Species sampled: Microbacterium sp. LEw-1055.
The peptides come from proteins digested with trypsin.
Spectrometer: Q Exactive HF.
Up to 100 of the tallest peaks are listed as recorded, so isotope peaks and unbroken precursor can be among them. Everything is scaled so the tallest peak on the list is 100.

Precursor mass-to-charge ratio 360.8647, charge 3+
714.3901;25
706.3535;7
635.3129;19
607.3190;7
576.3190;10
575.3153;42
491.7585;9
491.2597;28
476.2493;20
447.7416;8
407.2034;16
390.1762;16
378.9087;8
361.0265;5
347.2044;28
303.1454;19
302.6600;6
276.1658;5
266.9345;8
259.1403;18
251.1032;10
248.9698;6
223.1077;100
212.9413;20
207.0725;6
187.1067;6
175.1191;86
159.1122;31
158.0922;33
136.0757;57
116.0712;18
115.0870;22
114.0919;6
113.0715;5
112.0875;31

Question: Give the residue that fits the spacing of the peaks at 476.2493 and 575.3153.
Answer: A difference of 99.0660 is observed; it matches valine (V), residue mass 99.0684.

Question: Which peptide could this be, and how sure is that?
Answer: VSYRVEATR
Conf.: 0.99

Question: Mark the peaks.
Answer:
- imm. R-NH3, 112.0875
- imm. Y, 136.0757
- y1-NH3, 158.0922
- a2, 159.1122
- y1, 175.1191
- b2, 187.1067
- SY-CO internal, 223.1077
- SY internal, 251.1032
- y2-NH3, 259.1403
- y2, 276.1658
- y3, 347.2044
- SYR internal, 407.2034
- y7 2+, 447.7416
- y4, 476.2493
- y8 2+, 491.2597
- y8 2+ 13C, 491.7585
- y5, 575.3153
- y5 13C, 576.3190
- y6-NH3, 714.3901